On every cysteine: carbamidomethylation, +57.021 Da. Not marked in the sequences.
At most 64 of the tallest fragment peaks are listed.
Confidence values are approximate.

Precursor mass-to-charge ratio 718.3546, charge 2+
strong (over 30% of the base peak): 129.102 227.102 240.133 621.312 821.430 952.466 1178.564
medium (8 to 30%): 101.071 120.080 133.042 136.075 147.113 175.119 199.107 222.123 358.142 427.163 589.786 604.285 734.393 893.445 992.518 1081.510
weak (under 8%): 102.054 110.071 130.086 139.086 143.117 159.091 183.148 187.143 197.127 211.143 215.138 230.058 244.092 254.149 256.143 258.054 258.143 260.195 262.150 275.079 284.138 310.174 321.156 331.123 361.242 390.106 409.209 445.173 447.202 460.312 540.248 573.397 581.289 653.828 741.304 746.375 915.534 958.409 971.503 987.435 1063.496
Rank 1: EKPEMSIPWYR [very high]
Modified residues: none | Elemental formula: C66H98N16O18S | Theoretical neutral mass: 1434.6966 Da | Share of listed intensity explained: 62% | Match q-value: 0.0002 | Precursor neutral mass: 1434.695 Da
Peaks accounted for: 1178.564: y9, 621.312: y4, 952.466: y7, 227.102: PE internal, 240.133: b2-H2O, 821.430: y6, 199.107: PE-CO internal, 1081.510: y8, 136.075: immonium Y, 175.119: y1, 604.285: y4-NH3, 589.786: y9++, 734.393: y5, 358.142: PEM internal, 445.173: PEMS internal, 284.138: PW internal, 183.148: IP-CO internal, 211.143: IP internal, 1063.496: y8-H2O, 258.143: b2, 256.143: PW-CO internal, 653.828: y10++, 159.091: immonium W, 447.202: PWY internal, 321.156: y2-NH3, 102.054: a1

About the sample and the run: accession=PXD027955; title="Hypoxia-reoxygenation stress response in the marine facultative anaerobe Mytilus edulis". Species sampled: Mytilus edulis. Experimental condition: material: digestive gland mitochondria; extract: phosphoprotein enrichment; treatment: hypoxia-reoxygenation (10 min anoxia, 15 min reoxygenation). Protease: trypsin. What were the spectra measured on? Q Exactive.